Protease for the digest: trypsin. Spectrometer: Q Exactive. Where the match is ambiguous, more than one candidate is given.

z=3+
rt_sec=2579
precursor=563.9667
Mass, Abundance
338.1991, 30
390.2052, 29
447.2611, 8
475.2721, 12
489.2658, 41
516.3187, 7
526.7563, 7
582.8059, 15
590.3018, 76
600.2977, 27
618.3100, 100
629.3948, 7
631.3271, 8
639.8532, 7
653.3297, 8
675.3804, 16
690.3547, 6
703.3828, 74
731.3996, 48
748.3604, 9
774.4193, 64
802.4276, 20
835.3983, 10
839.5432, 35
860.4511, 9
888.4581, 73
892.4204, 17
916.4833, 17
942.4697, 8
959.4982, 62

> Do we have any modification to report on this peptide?
Yes. Mods: cyclisation to pyroglutamate on the N-terminus.

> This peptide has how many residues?
It contains 15 residues.

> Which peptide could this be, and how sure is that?
(pyro)-QILHDIANALEVNEK, 0.99

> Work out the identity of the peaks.
y3 = 390.2052, b4 = 475.2721, y4 = 489.2658, b5 = 590.3018, y5-H2O = 600.2977, y5 = 618.3100, b6 = 703.3828, y6 = 731.3996, b7 = 774.4193, y7 = 802.4276, b8 = 888.4581, y8 = 916.4833, b9-NH3 = 942.4697, b9 = 959.4982

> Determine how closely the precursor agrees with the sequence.
The error is +2.9 ppm relative to the theoretical m/z of 563.9651.

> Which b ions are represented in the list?
b4, b5, b6, b7, b8 and b9.